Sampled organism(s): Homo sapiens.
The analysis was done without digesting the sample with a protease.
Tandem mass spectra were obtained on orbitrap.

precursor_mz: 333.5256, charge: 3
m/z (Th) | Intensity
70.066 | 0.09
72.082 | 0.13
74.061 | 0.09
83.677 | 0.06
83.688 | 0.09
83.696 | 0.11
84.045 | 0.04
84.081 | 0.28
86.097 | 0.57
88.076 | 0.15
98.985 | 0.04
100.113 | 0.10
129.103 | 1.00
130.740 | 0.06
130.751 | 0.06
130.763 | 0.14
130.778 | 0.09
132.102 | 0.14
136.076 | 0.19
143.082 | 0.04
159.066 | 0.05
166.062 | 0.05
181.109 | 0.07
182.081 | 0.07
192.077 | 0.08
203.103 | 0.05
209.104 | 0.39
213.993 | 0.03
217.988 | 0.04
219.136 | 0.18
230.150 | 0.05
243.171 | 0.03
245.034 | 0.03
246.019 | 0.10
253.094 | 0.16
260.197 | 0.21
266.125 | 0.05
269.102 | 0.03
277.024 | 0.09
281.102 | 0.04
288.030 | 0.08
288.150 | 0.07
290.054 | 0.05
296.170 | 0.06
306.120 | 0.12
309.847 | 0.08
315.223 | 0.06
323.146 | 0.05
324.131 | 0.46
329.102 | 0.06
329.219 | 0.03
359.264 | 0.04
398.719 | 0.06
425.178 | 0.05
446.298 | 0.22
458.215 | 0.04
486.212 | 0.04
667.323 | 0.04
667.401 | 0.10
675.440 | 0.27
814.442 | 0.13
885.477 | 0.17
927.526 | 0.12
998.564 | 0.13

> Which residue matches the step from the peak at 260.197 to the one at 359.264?
The spacing comes out at 99.067. That corresponds to valine (V), residue mass 99.068.

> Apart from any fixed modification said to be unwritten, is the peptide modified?
No modifications to list.

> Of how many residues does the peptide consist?
A total of 9 residues.

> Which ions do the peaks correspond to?
86.097 = Imm-L/I; 324.131 = b3+; 209.104 = b2+; 84.081 = Imm-K-NH3; 675.440 = y6+; 446.298 = y4+; 260.197 = y2+; 132.102 = y1+; 72.082 = Imm-V; 998.564 = parent+; 306.120 = b3-H2O+; 927.526 = y8+; 74.061 = Imm-T; 309.847 = y8+++; 181.109 = a2+; 425.178 = b4+; 359.264 = y3+; 243.171 = y2-NH3+; 329.219 = y6-H2O++

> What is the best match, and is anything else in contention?
AHDTKSVKL 99%